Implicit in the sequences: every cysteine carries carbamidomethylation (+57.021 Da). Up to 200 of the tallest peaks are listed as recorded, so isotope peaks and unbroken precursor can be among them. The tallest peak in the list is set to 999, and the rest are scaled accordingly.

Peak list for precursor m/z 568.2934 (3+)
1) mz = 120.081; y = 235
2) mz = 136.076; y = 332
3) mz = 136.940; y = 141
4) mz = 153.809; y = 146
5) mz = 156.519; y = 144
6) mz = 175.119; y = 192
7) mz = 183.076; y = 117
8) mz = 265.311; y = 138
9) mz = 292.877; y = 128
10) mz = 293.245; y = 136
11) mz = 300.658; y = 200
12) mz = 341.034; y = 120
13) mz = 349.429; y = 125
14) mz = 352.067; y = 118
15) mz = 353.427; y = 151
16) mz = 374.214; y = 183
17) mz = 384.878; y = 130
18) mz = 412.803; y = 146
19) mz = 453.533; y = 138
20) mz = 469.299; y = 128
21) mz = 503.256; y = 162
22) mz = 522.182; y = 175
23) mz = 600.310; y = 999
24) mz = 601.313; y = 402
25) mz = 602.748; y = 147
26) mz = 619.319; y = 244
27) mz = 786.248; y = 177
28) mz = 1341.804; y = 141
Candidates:
1. IYGADDIELLPEAQR (90%)
Modifications: none
Elemental formula: C75H119N19O26
Mass error: +0.6 ppm
Intensity explained: 46%
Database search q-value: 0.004
Precursor neutral mass: 1701.858 Da
Stretches of unproven order: I1-L10, A13-Q14
What each peak is:
175.119: y1
374.214: y3
503.256: y4
600.310: y5
300.658: y5(2+)
469.299: internal IELL
136.076: immonium Y
601.313: y5 iso1

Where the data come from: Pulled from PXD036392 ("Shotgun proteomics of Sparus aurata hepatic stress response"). The sample was taken from Sparus aurata. The sample: material: liver; trial: overcrowding; time: 54 days. Protein cleavage by trypsin. These spectra were measured on Q Exactive.